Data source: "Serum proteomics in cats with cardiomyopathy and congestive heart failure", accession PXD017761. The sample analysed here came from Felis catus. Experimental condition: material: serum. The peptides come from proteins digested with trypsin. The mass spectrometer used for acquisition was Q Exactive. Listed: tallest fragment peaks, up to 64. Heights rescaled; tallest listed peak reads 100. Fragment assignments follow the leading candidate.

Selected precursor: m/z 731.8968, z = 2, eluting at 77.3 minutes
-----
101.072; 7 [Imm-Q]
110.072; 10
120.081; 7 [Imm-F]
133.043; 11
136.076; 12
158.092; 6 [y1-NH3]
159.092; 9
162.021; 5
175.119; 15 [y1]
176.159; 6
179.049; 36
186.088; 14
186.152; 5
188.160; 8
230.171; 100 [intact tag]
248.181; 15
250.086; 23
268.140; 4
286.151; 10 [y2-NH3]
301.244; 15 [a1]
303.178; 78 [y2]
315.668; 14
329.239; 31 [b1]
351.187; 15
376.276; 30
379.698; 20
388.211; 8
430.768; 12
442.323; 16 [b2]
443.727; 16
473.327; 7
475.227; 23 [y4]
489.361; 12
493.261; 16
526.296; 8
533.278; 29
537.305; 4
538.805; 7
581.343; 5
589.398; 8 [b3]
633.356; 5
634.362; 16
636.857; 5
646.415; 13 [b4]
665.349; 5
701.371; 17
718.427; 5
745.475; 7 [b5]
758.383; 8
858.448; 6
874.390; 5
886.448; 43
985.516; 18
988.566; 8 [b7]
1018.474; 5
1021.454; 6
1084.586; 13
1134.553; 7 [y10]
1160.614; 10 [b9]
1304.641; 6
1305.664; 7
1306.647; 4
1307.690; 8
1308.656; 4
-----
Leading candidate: [TMT6plex]-VIFGVQDGDQR
Probability correct: 99%
Chemical formula: C61[13C]4H104N17[15N]O20; Theoretical neutral mass: 1461.7779 Da; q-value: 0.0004; Taxon: Felis catus; Neutral mass: 1461.779 Da; Cleavage: one end was not made by the enzyme; Residues the ladder does not order: Q6-D7, G8-D9